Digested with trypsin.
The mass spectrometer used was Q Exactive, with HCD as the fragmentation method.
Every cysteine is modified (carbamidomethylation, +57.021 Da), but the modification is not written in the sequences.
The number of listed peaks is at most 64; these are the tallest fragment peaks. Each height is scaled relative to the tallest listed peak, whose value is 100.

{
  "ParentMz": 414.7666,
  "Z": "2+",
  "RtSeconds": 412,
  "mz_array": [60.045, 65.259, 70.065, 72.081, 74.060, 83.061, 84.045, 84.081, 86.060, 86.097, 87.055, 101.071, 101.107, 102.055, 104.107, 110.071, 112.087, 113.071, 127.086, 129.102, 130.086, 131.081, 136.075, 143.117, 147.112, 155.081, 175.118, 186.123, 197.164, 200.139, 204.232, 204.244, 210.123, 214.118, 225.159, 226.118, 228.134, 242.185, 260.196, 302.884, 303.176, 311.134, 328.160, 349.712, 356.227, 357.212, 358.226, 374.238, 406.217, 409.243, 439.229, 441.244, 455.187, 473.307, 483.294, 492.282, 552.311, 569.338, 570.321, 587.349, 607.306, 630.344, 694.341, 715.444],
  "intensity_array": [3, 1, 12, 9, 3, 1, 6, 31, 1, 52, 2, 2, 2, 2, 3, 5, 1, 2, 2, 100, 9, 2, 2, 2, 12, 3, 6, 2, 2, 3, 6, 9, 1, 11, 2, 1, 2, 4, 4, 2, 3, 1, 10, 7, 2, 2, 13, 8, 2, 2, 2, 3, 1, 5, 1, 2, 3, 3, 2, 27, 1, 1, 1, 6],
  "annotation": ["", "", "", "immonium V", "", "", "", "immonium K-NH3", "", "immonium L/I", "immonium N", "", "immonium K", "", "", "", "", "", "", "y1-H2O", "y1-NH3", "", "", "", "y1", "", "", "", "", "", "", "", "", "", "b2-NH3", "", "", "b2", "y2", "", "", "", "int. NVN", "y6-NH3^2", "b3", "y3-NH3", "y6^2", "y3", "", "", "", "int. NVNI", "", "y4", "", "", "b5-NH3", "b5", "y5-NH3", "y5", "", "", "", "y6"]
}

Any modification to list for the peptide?
No modifications to list.

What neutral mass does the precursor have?
827.519 Da, calculated as (m/z − 1.00728) × 2.

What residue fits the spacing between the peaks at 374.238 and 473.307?
The difference is 99.069, which corresponds to valine (V), residue mass 99.068.

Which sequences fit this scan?
LKNVNIK 99%

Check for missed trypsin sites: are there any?
Uncut after K2; total 1.

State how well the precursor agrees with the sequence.
Referenced to the computed m/z of 414.7687, the error is -5.1 ppm.

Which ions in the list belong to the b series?
b2, b3 and b5.